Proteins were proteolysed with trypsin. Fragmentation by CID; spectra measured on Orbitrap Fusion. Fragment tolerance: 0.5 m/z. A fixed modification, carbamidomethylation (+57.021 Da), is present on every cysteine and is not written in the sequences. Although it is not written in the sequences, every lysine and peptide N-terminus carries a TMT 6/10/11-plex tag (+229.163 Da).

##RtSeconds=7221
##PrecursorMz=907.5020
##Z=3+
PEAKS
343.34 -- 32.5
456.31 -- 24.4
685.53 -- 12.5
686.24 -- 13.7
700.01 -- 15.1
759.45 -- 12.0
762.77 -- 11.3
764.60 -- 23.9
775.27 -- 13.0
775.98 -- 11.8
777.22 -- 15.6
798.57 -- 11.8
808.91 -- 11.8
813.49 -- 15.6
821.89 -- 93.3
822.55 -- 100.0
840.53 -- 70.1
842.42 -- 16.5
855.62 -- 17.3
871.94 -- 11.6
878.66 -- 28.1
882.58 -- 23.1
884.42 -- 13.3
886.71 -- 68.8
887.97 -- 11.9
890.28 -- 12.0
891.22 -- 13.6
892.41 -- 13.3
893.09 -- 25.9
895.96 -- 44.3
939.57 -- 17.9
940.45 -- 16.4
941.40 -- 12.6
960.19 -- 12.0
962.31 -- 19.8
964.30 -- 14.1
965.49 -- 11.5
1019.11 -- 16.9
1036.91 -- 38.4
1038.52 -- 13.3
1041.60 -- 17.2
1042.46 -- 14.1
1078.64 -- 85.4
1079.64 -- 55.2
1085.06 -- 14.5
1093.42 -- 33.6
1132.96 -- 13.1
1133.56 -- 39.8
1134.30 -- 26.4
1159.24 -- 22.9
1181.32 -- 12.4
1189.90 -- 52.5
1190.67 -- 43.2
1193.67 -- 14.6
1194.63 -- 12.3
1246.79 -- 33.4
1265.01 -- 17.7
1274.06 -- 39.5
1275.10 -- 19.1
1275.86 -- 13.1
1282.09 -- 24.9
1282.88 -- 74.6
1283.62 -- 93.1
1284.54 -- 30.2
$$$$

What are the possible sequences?
1. LITQLNEKEDLSTQLMTER - 0.99

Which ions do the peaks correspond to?
ion	m/z
b1	343.34
b2	456.31
b4	685.53
b8^2	700.01
y6-H2O	759.45
b9^2	764.60
b5	798.57
b10^2	821.89
y12^2	840.53
y7 or b11^2	878.66
y14^2	962.31
b14^2	1036.91
b7	1041.60
b7 M+1	1042.46
y9	1078.64
y9 M+1	1079.64
b15^2	1093.42
y17^2	1133.56
y18^2	1189.90
y10	1193.67
y10 M+1	1194.63
b18^2	1274.06

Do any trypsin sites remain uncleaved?
The count is 1, after K8.